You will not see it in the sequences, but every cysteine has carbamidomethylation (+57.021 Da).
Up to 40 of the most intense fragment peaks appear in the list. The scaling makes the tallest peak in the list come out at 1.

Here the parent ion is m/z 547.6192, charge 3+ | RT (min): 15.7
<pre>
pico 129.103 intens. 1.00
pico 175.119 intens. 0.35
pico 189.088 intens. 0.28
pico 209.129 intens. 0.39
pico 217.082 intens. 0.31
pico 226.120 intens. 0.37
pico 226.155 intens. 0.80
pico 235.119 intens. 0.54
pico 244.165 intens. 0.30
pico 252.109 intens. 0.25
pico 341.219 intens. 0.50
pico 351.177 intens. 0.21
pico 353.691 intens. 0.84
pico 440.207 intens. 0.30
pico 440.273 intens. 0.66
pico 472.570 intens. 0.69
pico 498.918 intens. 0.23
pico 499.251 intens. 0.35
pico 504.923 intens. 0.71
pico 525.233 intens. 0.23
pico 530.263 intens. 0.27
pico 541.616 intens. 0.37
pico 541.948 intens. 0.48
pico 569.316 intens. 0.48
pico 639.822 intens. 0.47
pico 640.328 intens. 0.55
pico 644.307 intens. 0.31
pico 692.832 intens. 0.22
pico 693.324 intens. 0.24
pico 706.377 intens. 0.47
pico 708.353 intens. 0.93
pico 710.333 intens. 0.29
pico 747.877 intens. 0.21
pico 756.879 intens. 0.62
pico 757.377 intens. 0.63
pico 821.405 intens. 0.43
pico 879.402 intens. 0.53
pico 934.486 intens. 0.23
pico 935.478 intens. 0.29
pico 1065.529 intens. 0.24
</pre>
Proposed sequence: KPHNVMIDHEHRK (secure)
Elemental formula: C70H113N25O19S
Calculated monoisotopic mass: 1639.8365 Da
Cleavages seen: 10 of 12
Observed mass: 1639.836 Da
Residues the ladder does not order: N4-V5, H11-R12
Identified fragments: 129.103 y(1)-H2O | 209.129 b(2)-NH3 | 226.155 b(2) | 235.119 int PH | 252.109 int HN | 351.177 int HNV | 353.691 y(5)++ | 440.273 y(3) | 472.570 y(11)+++ | 504.923 y(12)+++ | 541.616 parent-H2O+++ | 541.948 parent-NH3+++ | 569.316 y(4) | 639.822 y(10)++ | 640.328 y(10)++ M+1 | 706.377 y(5) | 708.353 y(11)++ | 747.877 b(12)++ | 756.879 y(12)++ | 757.377 y(12)++ M+1 | 821.405 y(6) | 934.486 y(7) | 935.478 b(8) | 1065.529 y(8)

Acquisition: The biological source of the sample is Mus musculus. The sample: strain: B16F10; material: cells; genotype: stable expression of TurboID-MFN2; extract: streptavidin pull-down of biotinylated proteins. The sample was digested using trypsin. MS2 spectra: HCD, acquired on Q Exactive.